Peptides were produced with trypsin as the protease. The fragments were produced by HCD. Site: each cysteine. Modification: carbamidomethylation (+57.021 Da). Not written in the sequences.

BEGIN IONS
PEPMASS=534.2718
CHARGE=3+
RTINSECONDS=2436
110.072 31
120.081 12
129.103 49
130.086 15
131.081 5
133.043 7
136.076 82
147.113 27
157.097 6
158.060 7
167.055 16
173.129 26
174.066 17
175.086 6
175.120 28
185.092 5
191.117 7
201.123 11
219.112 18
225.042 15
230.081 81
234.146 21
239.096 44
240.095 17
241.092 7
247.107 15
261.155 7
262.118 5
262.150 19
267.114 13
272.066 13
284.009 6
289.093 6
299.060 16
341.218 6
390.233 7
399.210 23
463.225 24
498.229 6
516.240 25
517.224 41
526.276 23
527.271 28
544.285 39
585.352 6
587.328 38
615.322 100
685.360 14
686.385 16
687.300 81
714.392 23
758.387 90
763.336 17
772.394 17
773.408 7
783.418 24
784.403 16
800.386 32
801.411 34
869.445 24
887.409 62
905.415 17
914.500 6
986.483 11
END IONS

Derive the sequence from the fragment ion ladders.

Precursor neutral mass is 1599.794 Da (m/z 534.2718, charge state 3+).

From the C-terminus, the y series, with water plus one proton (19.018) as its origin:
y1 175.120: +156.102 = R
y2 262.150: +87.030 = S
y3 399.210: +137.060 = H
y4 527.271: +128.061 = Q
y5 687.300: +160.029 = C(+57.02)
y6 800.386: +113.086 = L/I
y7 887.409: +87.023 = S
y8 986.483: +99.074 = V
Mass difference, last y ion to MH+: 614.32 = an unresolved gap

b series | from N-terminus | start H+ (1.007):
b? 544.285: +543.278 = an unresolved gap
b? 615.322: +71.037 = A
b? 714.392: +99.070 = V
b? 801.411: +87.019 = S
b? 914.500: +113.089 = L/I

The steps fix (543.278 Da)AVSLCQHSR, where a mass stands for residues that they leave open. L = Leu or Ile.

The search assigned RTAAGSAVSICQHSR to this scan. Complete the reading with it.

543.278 Da is RTAAGS, whose residues add up to 543.277.
Total: 1599.790 Da calculated, 1599.794 Da from the precursor.

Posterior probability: 0.99
What each peak is: {"110.072": "H immonium", "133.043": "C(cam) immonium", "175.120": "y1", "262.150": "y2", "399.210": "y3", "526.276": "b6-H2O", "527.271": "y4", "544.285": "b6", "587.328": "a7", "615.322": "b7", "687.300": "y5", "714.392": "b8", "783.418": "b9-H2O", "784.403": "b9-NH3", "800.386": "y6", "801.411": "b9", "887.409": "y7", "914.500": "b10", "986.483": "y8"}